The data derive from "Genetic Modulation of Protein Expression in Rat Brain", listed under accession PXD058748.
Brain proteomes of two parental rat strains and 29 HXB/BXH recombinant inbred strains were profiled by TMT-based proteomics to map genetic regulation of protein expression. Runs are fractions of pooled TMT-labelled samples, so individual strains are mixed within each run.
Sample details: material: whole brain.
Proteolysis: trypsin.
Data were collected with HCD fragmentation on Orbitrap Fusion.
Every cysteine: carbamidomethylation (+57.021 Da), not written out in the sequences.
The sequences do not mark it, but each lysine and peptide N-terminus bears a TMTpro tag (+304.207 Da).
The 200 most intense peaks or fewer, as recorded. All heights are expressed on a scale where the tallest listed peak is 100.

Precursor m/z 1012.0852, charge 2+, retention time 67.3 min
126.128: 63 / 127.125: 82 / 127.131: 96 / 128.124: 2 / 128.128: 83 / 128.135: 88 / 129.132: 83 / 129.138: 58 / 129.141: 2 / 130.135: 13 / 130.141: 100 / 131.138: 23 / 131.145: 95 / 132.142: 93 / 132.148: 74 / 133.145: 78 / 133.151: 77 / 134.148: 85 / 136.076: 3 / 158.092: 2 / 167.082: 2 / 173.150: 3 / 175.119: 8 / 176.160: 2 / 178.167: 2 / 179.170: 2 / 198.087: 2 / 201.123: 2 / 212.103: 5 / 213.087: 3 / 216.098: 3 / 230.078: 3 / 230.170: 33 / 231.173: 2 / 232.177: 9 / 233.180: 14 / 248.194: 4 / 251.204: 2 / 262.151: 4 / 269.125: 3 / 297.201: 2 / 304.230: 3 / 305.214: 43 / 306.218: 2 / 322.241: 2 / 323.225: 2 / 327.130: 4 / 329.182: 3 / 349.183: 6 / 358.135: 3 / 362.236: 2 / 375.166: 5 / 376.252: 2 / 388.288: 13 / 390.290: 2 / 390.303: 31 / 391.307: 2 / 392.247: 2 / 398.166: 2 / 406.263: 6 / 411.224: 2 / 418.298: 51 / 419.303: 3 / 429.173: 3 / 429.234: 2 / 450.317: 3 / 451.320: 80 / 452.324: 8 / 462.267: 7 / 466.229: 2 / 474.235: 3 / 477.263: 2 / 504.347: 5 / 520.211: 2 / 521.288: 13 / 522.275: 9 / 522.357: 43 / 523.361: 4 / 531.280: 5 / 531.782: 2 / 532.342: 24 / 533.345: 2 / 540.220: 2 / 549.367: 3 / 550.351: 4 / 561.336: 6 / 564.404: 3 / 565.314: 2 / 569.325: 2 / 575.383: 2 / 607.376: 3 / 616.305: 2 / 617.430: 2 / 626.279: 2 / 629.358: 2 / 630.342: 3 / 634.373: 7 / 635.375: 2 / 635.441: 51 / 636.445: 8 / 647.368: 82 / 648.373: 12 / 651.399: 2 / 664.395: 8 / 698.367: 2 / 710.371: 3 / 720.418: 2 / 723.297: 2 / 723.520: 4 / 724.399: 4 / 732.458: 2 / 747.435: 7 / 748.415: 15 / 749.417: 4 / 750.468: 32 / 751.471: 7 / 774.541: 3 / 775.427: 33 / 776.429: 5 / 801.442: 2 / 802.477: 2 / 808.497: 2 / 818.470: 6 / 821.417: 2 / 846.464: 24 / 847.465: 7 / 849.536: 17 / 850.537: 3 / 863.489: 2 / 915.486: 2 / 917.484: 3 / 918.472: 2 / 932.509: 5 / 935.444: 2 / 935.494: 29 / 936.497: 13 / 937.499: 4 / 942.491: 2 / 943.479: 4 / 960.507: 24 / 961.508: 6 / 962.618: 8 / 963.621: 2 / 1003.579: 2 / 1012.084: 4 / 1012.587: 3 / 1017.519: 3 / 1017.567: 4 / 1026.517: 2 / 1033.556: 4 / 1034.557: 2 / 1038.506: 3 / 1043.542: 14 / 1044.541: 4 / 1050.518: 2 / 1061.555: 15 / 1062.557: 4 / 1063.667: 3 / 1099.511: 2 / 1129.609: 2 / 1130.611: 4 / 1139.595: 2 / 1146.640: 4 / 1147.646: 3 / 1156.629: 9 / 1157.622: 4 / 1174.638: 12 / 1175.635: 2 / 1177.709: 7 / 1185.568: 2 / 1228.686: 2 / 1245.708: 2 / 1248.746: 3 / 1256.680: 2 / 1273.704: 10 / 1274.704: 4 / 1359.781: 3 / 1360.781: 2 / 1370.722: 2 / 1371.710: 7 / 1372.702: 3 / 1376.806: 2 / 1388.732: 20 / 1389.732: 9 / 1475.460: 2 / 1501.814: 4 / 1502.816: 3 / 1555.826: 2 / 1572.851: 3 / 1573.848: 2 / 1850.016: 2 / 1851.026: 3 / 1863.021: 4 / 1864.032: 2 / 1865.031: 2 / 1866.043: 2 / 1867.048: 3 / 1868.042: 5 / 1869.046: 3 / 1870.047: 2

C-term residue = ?
Lysine, i.e. K.

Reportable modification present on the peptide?
No, none to report.

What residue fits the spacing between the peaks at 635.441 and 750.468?
Gap 115.027: aspartate (D), residue mass 115.027.

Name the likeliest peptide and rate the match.
LNDQANTLVDLAK 0.99

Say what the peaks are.
126.13 → reporter ion
127.13 → reporter ion
127.13 → reporter ion
128.12 → reporter ion
128.13 → reporter ion
128.14 → reporter ion
129.13 → reporter ion
129.14 → reporter ion
129.14 → reporter ion
130.14 → reporter ion
130.14 → reporter ion
131.14 → reporter ion
131.15 → reporter ion
132.14 → reporter ion
132.15 → reporter ion
133.15 → reporter ion
133.15 → reporter ion
134.15 → reporter ion
198.09 → int. NT-H2O
216.10 → int. NT
230.08 → int. ND
305.21 → intact tag
306.22 → intact tag 13C
329.18 → int. NTL
358.14 → int. NDQ
390.30 → a1
391.31 → a1 13C
418.30 → b1
419.30 → b1 13C
429.17 → int. NDQA
429.23 → int. TLVD
451.32 → y1
452.32 → y1 13C
504.35 → a2
522.36 → y2
523.36 → y2 13C
532.34 → b2
533.35 → b2 13C
617.43 → y3-H2O
629.36 → b3-H2O
630.34 → b3-NH3
635.44 → y3
636.45 → y3 13C
647.37 → b3
648.37 → b3 13C
732.46 → y4-H2O
747.44 → a4
750.47 → y4
751.47 → y4 13C
775.43 → b4
776.43 → b4 13C
818.47 → a5
846.46 → b5
847.47 → b5 13C
849.54 → y5
850.54 → y5 13C
932.51 → a6
942.49 → b6-H2O
943.48 → b6-NH3
960.51 → b6
961.51 → b6 13C
962.62 → y6
963.62 → y6 13C
1003.58 → precursor-NH3²⁺
1012.08 → precursor²⁺
1012.59 → precursor²⁺ 13C
1033.56 → a7
1034.56 → a7 13C
1043.54 → b7-H2O
1044.54 → b7-H2O 13C
1061.56 → b7
1062.56 → b7 13C
1063.67 → y7
1146.64 → a8
1147.65 → a8 13C
1156.63 → b8-H2O
1157.62 → b8-H2O 13C
1174.64 → b8
1175.64 → b8 13C
1177.71 → y8
1245.71 → a9
1248.75 → y9
1256.68 → b9-NH3
1273.70 → b9
1274.70 → b9 13C
1359.78 → y10-NH3
1360.78 → y10-NH3 13C
1370.72 → b10-H2O
1371.71 → b10-NH3
1372.70 → b10-NH3 13C
1376.81 → y10
1388.73 → b10
1389.73 → b10 13C
1501.81 → b11
1502.82 → b11 13C
1555.83 → b12-NH3
1572.85 → b12
1573.85 → b12 13C

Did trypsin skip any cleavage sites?
Missed sites: 0.

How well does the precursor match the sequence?
The calculated m/z equals 1012.0876; accordingly, the error equals -2.4 ppm.